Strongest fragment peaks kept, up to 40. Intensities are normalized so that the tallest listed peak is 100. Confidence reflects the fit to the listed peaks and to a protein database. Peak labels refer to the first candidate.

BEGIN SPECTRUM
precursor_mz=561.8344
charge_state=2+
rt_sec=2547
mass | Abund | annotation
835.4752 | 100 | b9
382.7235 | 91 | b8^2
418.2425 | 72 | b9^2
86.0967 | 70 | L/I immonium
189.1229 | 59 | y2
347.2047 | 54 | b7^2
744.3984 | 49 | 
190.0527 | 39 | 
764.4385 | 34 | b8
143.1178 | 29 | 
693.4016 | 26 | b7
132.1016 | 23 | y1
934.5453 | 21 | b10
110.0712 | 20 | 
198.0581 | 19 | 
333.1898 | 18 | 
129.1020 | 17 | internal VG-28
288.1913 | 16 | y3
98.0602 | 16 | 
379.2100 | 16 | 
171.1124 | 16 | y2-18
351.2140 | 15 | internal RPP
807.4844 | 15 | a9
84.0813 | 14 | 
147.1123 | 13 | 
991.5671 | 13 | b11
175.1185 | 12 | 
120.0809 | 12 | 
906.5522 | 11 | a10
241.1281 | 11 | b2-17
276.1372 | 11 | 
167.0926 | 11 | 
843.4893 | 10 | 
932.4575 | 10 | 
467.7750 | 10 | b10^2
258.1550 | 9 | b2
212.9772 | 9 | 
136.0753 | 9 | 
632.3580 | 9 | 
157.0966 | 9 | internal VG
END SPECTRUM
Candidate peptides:
  TRPPVAAAAVGL (0.99)
PTMs: none
Molecular formula: C50H87N15O14
Monoisotopic mass: 1121.6557 Da
Error: -1.3 ppm
Peptide ends: one end was not made by the enzyme
Order taken from the database: T1-R2, P3-A7

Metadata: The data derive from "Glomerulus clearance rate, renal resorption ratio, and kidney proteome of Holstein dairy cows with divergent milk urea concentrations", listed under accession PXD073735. organism=Bos taurus. Sample conditions: strain: German Holstein; material: kidney cortex and medulla; medium: total mixed ration, 15% crude protein. The protein sample was treated with trypsin for digestion. Instrument used: Q Exactive HF.